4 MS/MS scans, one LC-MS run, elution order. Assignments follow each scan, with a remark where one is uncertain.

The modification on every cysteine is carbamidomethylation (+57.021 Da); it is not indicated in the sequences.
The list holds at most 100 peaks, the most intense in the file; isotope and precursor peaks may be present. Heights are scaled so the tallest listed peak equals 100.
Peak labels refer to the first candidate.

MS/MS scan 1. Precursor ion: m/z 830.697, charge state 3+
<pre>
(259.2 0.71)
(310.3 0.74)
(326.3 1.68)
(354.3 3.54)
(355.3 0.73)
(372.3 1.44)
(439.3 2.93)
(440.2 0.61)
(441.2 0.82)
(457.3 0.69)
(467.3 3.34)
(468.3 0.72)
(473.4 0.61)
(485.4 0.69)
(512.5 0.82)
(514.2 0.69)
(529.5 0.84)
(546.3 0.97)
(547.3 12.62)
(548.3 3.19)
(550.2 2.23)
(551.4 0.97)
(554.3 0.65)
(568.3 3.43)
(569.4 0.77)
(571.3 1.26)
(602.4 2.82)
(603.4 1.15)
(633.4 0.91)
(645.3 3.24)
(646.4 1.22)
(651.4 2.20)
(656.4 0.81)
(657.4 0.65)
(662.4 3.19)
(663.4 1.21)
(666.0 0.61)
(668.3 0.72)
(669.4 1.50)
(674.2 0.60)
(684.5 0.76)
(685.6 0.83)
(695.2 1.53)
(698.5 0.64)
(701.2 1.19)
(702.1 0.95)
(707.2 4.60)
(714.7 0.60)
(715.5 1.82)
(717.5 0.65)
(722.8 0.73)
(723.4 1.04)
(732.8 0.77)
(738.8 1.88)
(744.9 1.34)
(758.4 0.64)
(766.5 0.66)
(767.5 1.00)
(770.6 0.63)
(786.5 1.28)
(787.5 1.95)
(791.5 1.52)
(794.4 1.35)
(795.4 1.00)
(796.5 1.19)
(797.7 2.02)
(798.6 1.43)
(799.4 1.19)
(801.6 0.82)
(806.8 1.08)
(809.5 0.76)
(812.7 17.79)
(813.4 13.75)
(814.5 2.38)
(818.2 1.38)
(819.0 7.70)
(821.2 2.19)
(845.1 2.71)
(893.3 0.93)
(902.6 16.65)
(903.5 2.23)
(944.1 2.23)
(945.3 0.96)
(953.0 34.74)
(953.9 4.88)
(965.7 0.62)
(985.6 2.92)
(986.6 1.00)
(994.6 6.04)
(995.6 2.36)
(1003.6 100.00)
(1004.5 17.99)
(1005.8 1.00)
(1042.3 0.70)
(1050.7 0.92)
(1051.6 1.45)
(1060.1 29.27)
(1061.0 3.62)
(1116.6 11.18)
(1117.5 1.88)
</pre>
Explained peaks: [(845.1, "y16++"), (902.6, "y17++ +D"), (953.0, "y18++ +T"), (1003.6, "y19++ +T"), (1060.1, "y20++ +I"), (707.2, "y20+++"), (1116.6, "y21++ +I"), (354.3, "b3-H2O"), (467.3, "b4-H2O"), (568.3, "b5-H2O"), (355.3, "b3-H2O isotope"), (569.4, "b5-H2O isotope")]
What it could be:
- EEIITTDDEDTSNNN[Deamidated]SVSGSHPK | 30%
- EEIITTDDEDTSN[Deamidated]NNSVSGSHPK | 25%
- EEIITTDDEDTSNN[Deamidated]NSVSGSHPK | 25%
Observed mass: 2489.069 Da

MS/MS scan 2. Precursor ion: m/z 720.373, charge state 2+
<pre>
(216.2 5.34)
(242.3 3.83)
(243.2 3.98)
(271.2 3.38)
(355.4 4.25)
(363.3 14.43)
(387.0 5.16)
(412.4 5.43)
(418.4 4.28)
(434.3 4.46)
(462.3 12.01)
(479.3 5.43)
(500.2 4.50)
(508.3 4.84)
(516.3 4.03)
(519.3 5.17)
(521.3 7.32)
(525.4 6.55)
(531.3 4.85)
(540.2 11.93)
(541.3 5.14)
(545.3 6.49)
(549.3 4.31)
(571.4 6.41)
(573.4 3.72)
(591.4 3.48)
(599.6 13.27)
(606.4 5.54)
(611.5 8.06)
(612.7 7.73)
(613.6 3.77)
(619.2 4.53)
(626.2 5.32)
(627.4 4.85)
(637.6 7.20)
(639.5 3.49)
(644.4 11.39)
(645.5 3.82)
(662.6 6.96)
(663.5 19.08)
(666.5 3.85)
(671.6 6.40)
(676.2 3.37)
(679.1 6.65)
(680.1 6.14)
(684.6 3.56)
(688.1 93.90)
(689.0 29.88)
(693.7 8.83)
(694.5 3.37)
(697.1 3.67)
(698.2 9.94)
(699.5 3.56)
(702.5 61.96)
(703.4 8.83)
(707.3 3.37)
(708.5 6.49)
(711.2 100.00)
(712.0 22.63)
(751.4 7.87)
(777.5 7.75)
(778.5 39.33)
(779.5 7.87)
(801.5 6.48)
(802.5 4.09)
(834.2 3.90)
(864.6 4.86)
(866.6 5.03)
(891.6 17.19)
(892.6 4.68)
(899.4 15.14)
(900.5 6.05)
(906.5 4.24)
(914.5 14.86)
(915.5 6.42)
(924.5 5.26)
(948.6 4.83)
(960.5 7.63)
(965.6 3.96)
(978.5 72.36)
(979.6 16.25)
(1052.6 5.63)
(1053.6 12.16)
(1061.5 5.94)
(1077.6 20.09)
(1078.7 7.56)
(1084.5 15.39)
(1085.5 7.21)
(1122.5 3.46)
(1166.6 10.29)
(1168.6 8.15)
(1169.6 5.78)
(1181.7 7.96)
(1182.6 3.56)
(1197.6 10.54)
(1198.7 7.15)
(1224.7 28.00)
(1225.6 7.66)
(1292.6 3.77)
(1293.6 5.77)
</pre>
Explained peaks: [(418.4, "y4"), (519.3, "y5 +T"), (606.4, "y6 +S"), (663.5, "y7 +G"), (778.5, "y8 +D"), (891.6, "y9 +I"), (978.5, "y10 +S"), (1077.6, "y11 +V"), (1224.7, "y12 +F"), (216.2, "b2 +SQ"), (363.3, "b3 +F"), (462.3, "b4 +V"), (549.3, "b5 +S"), (777.5, "b7 +ID"), (1293.6, "b13"), (242.3, "y2-H2O"), (243.2, "y2-NH3"), (960.5, "y10-H2O"), (531.3, "b5-H2O"), (644.4, "b6-H2O"), (1061.5, "b11-H2O"), (434.3, "a4"), (521.3, "a5"), (711.2, "precursor-H2O++"), (779.5, "y8 isotope"), (892.6, "y9 isotope"), (979.6, "y10 isotope"), (1078.7, "y11 isotope"), (1225.6, "y12 isotope")]
What it could be:
- SQFVSIDGSTGTLK | 99%
Observed mass: 1438.731 Da

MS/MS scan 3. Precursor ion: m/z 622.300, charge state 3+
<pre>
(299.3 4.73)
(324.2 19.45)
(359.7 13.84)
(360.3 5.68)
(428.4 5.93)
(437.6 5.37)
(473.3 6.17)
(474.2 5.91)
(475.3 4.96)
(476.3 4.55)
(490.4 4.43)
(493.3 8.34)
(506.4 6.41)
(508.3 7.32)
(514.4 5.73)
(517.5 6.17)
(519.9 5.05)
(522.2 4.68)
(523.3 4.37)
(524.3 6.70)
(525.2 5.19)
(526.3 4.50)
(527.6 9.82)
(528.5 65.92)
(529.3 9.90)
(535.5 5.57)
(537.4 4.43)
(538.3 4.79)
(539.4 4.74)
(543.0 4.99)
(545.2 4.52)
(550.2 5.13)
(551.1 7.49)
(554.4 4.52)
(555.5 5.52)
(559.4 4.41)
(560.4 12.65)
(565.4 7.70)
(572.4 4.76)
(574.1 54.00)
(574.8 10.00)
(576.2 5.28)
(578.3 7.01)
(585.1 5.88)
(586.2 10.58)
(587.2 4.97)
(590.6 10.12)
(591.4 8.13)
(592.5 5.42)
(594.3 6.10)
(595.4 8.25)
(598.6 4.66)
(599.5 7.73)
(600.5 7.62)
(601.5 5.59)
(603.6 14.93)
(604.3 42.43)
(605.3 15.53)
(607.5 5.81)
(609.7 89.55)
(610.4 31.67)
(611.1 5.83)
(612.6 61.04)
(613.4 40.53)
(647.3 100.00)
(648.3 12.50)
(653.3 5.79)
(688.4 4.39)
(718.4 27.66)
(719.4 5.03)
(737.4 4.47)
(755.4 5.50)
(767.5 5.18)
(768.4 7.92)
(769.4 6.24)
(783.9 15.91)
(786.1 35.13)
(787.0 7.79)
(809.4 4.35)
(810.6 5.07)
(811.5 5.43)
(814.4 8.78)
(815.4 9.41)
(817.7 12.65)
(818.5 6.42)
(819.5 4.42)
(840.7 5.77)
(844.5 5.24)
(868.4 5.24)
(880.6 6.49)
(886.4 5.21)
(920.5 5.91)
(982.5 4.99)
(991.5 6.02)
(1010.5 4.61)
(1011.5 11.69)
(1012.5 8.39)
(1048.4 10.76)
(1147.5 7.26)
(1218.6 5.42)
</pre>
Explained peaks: [(493.3, "y4"), (550.2, "y5 +G"), (647.3, "y6 +P"), (324.2, "y6++"), (718.4, "y7 +A"), (359.7, "y7++"), (783.9, "y15++"), (299.3, "b3 +AIN"), (844.5, "b8"), (991.5, "b9 +F"), (1048.4, "b10 +G"), (1147.5, "b11 +V"), (574.1, "b11++"), (1218.6, "b12 +A"), (609.7, "b12++"), (604.3, "y12-H2O++"), (648.3, "y6 isotope"), (719.4, "y7 isotope")]
What it could be:
- AINPEN[Deamidated]GFFGVAPGTNMK | 90%
Observed mass: 1863.878 Da

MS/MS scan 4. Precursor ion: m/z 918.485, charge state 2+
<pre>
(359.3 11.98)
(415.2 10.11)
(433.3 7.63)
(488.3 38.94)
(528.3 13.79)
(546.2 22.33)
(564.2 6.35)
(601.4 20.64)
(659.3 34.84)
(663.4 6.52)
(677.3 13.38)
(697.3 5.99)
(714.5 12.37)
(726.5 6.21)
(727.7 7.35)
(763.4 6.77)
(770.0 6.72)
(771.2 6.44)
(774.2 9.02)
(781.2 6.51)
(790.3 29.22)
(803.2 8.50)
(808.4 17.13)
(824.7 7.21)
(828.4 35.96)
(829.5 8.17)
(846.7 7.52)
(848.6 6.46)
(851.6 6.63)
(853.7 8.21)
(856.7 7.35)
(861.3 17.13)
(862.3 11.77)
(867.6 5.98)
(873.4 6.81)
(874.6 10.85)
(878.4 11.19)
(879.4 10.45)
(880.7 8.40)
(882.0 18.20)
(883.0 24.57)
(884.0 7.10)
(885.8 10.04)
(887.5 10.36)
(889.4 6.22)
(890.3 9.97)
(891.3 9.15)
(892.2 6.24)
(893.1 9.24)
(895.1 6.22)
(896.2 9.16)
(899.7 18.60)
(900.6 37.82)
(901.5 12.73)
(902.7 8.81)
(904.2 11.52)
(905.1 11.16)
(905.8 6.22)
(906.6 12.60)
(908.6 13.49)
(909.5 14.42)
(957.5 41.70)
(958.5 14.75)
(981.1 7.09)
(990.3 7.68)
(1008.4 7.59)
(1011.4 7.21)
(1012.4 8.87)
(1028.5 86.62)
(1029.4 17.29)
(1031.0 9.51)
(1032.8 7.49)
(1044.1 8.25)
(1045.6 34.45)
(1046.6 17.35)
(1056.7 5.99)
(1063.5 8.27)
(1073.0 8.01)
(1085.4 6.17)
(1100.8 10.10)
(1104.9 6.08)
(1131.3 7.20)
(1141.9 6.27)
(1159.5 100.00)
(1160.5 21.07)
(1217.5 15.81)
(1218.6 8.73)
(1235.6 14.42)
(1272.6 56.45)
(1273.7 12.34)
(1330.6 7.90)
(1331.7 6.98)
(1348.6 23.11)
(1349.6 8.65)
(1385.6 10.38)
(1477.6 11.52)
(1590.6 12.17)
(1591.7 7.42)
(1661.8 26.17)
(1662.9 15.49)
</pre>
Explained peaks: no ion series assigned
What it could be: unidentified
Observed mass: 1834.955 Da

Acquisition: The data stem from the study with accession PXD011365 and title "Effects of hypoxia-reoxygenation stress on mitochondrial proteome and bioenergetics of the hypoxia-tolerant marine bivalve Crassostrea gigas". The analysed material came from Magallana gigas. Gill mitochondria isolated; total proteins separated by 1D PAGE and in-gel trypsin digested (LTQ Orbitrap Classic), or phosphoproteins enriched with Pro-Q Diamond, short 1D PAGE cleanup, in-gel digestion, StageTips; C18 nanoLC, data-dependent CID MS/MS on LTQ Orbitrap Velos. Experimental condition: material: gill mitochondria; extract: phosphoprotein-enriched mitochondrial proteins. The proteins were cleaved with trypsin. Fragmentation type: CID. Fragment masses are of low resolution, good to about 0.5 m/z.